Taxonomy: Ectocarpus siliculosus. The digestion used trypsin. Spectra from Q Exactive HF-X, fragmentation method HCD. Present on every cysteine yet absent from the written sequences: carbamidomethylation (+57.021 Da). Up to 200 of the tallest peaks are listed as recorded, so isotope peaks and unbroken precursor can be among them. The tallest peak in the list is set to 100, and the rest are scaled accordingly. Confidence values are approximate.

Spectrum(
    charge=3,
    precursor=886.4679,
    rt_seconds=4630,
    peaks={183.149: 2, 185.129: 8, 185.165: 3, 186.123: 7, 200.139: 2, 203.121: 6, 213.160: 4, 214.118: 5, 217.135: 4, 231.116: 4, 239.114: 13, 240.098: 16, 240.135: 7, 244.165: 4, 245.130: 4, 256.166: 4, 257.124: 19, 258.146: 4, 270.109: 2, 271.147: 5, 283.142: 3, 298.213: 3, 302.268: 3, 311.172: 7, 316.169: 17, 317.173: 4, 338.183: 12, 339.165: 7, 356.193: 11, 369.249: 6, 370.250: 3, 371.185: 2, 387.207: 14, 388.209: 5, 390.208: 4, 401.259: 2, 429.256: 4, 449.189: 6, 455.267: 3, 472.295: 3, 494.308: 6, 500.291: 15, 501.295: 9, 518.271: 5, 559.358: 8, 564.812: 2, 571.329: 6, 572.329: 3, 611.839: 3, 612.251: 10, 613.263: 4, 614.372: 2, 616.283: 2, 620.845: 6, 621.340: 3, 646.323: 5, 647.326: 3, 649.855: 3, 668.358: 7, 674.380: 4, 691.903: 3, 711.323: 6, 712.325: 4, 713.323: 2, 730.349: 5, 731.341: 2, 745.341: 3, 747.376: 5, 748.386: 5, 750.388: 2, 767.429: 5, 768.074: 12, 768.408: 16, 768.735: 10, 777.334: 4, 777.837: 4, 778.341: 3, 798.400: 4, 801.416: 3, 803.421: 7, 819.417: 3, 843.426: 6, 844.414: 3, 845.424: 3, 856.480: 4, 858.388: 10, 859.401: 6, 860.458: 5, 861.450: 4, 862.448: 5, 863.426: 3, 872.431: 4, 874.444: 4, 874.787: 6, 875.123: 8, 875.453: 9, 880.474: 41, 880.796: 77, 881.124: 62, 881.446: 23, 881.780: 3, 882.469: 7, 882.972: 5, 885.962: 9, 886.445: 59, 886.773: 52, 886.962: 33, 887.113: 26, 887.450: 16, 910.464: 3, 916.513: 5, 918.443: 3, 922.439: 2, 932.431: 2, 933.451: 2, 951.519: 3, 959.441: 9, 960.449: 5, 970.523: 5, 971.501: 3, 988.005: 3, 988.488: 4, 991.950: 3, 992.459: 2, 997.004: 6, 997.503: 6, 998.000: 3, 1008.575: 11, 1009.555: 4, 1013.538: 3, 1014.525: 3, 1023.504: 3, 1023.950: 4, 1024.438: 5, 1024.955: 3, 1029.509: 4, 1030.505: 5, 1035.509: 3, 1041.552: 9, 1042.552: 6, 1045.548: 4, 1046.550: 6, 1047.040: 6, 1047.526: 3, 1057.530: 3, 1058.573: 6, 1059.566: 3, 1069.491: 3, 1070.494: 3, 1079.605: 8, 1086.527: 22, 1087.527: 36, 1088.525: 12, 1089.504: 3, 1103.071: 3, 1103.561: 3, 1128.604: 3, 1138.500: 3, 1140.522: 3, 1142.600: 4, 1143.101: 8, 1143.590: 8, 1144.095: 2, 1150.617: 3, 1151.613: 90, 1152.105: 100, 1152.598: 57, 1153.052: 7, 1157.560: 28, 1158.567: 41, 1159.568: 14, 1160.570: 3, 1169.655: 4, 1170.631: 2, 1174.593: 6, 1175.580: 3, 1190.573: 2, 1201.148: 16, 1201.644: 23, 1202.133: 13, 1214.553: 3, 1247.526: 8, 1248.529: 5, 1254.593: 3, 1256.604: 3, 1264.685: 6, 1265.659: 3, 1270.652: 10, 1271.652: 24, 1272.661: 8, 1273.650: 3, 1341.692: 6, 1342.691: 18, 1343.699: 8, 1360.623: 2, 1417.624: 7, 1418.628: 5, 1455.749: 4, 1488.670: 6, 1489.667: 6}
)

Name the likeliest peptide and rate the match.
QQVPLVNDRFSAKEELEDLTRGL
Probability: 0.99

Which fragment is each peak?
1152.105: y20++ isotope
1151.613: y20++
880.796: precursor-NH3+++
881.124: precursor-NH3+++ isotope
1152.598: y20++ 2nd isotope
880.474: precursor-H2O+++
1157.560: y10-NH3
1201.644: y21++ isotope
257.124: b2
768.408: y20+++ isotope
240.098: b2-NH3
1201.148: y21++
239.114: b2-H2O
768.074: y20+++
338.183: b3-H2O
356.193: b3
768.735: y20+++ 2nd isotope
1143.101: y20-NH3++
559.358: y5
186.123: internal-VN-CO
803.421: y7
240.135: internal-KE-H2O
339.165: b3-NH3
882.469: y15++
1174.593: y10
1046.550: y18++
997.503: y17++ isotope
997.004: y17++
882.972: y15++ isotope
862.448: b15-H2O++
916.513: y8
214.118: internal-VN
1045.548: y9
798.400: b14-NH3++
1142.600: y20-H2O++
258.146: internal-KE
988.488: y17-NH3++
674.380: y6
213.160: internal-LV
998.000: y17++ 2nd isotope
185.165: internal-LV-CO
1103.071: y19++
988.005: y17-H2O++
200.139: internal-AK